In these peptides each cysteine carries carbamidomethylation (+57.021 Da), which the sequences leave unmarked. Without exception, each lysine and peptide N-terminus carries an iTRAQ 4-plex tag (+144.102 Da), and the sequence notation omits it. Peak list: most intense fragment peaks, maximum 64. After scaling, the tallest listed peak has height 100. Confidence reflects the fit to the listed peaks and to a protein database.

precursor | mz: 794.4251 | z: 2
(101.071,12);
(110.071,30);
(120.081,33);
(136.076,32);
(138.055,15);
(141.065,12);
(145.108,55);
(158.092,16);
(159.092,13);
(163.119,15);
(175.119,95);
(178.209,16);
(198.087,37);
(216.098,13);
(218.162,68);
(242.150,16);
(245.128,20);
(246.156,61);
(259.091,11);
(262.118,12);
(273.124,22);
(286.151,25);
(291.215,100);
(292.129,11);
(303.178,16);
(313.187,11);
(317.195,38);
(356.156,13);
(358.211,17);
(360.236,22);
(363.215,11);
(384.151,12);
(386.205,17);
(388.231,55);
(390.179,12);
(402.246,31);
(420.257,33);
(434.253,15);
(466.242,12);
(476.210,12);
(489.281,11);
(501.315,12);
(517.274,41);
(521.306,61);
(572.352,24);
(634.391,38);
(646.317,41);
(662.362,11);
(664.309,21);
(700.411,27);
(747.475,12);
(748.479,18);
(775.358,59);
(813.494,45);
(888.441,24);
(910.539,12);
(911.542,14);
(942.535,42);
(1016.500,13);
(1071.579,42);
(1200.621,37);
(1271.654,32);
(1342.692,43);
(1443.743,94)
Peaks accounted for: {"101.07": "imm(Q)", "145.11": "intact tag", "158.09": "y1-17", "175.12": "y1", "218.16": "a1", "242.15": "int(LQ)", "246.16": "b1", "259.09": "int(EE)", "286.15": "y2-17", "303.18": "y2", "313.19": "int(LQA)", "317.20": "b2", "360.24": "a3", "388.23": "b3", "402.25": "y3", "489.28": "a4", "501.32": "y4", "517.27": "b4", "572.35": "y5", "646.32": "b5", "700.41": "y6", "775.36": "b6", "813.49": "y7", "888.44": "b7", "942.54": "y8", "1016.50": "b8", "1071.58": "y9", "1200.62": "y10", "1271.65": "y11", "1342.69": "y12"}
Suggested sequence: TAAEEELQAVVQR, probability 99%
PTMs: only the fixed ones; Monoisotopic mass: 1586.8386 Da; Precursor error: -1.8 ppm; Intensity explained: 56%; Bond coverage: 12 of 12; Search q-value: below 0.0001; Protein match: Golgb1 protein (Golgb1, B2RWW2); Residues: 1078-1090; Observed mass: 1586.836 Da; Order not fixed by the main ion series: none

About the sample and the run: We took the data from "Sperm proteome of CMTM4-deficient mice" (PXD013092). Sample species: Mus musculus. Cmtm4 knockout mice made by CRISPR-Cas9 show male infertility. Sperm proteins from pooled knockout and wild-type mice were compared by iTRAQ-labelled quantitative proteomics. Sample details: material: sperm; itraq mix: Cmtm4 knockout and wild type. The digestion used trypsin. Mass spectrometer used: Q Exactive.